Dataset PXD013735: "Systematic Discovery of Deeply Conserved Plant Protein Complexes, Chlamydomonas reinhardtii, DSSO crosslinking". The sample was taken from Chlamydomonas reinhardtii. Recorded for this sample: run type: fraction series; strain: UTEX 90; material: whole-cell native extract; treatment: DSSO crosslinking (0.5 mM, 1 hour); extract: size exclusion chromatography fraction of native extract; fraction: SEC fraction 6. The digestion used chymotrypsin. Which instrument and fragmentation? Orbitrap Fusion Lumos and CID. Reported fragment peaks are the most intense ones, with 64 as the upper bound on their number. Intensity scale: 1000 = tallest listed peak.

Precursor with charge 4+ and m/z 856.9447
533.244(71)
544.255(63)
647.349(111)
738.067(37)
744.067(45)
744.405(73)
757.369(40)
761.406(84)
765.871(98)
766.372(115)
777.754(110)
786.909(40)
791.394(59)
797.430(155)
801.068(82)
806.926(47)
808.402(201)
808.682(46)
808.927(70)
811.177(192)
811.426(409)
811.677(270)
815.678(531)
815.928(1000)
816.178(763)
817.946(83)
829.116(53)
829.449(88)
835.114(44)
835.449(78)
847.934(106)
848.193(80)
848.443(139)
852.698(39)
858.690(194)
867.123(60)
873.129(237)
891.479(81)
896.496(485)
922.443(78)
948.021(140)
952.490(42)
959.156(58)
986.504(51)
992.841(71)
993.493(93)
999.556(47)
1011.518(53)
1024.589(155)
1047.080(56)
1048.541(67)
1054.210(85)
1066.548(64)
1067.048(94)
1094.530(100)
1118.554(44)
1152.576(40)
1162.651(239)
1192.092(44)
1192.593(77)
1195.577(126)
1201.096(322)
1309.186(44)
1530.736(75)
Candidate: AGRVEQGVVKPGDEVIFLPTHTTANPC[Carbamidomethyl]TGKVF
Confidence: 0.99
Modifications: carbamidomethylation on C27 | Molecular formula: C152H242N42O46S | Monoisotopic mass: 3423.7609 Da | Matched intensity: 49% | Cleavages seen: 17 of 31 | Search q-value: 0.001 | Observed mass: 3423.750 Da | Order not shown by the fragments: A1-V8, G12-D13, E14-V15, P19-T20, P26-G29, V31-F32
Identified fragments:
y7 808.402
y8 922.443
y9 993.493
y10 1094.530
y11 1195.577
y14 1530.736
y14++ 765.871
y17++ 952.490
y19++ 1066.548
y21++ 1152.576
y22++ 1201.096
y22+++ 801.068
b8 797.430
b9 896.496
b10 1024.589
b13++ 647.349
b15++ 761.406
b16++ 817.946
b17++ 891.479
b18++ 948.021
b20++ 1047.080
b21+++ 744.067
b22+++ 777.754
b23+++ 811.426
b24+++ 835.114
b25++ 1309.186
b25+++ 873.129
b29+++ 1011.518
b30+++ 1054.210
y22-H2O++ 1192.092
y22-NH3++ 1192.593
precursor-NH3++++ 852.698
internal PC[Carbamidomethyl]TGK 544.255
b21+++ 13C 744.405
y14++ 13C 766.372
b24+++ 13C 835.449
y19++ 13C 1067.048